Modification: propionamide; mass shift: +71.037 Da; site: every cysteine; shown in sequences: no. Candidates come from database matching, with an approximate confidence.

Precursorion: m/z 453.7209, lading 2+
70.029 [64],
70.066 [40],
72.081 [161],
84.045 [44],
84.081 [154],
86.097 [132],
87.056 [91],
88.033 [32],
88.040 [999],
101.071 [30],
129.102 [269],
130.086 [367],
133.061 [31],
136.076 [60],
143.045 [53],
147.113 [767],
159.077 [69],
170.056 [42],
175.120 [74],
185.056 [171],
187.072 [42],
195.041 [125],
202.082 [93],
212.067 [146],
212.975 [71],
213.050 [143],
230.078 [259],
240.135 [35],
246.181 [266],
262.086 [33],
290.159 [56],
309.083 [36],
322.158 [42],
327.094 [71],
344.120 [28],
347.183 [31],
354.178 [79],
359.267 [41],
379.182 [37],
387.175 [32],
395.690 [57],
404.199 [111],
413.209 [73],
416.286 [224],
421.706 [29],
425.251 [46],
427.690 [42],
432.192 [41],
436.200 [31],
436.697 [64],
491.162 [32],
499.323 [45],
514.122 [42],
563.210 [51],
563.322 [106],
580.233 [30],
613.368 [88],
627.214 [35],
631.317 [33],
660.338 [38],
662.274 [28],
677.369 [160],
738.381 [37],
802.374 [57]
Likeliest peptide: DNNM[+15.9949]GLVK
Chance of being right: 0.99
PTMs: oxidation on M4; Formula: C36H63N11O14S; Share of listed intensity explained: 69%; Bonds covered: 6 of 7; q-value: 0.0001; Taxon: Bos taurus; Stretches of unproven order: D1-N2
Fragment annotation: 72.081 is Imm-V | 84.081 is Imm-K-NH3 | 86.097 is Imm-L/I | 87.056 is Imm-N | 88.040 is a1 | 129.102 is y1-H2O | 130.086 is y1-NH3 | 147.113 is y1 | 202.082 is a2 | 212.067 is b2-H2O | 213.050 is b2-NH3 | 230.078 is b2 | 246.181 is y2 | 262.086 is NM[+15.9949] internal | 327.094 is b3-NH3 | 344.120 is b3 | 359.267 is y3 | 416.286 is y4 | 432.192 is NM[+15.9949]GL internal | 499.323 is y5-CH4SO | 563.322 is y5 | 613.368 is y6-CH4SO | 660.338 is y6-NH3 | 677.369 is y6

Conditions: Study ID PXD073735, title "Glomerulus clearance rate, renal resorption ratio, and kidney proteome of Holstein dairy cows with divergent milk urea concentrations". Taxon: Bos taurus. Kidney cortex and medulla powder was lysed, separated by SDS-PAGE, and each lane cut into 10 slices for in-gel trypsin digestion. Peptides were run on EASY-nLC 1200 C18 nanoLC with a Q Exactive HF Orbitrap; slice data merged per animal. Sample details: strain: German Holstein; material: kidney cortex and medulla; medium: total mixed ration, 15% crude protein. Digest: trypsin. Instrument used: Q Exactive HF.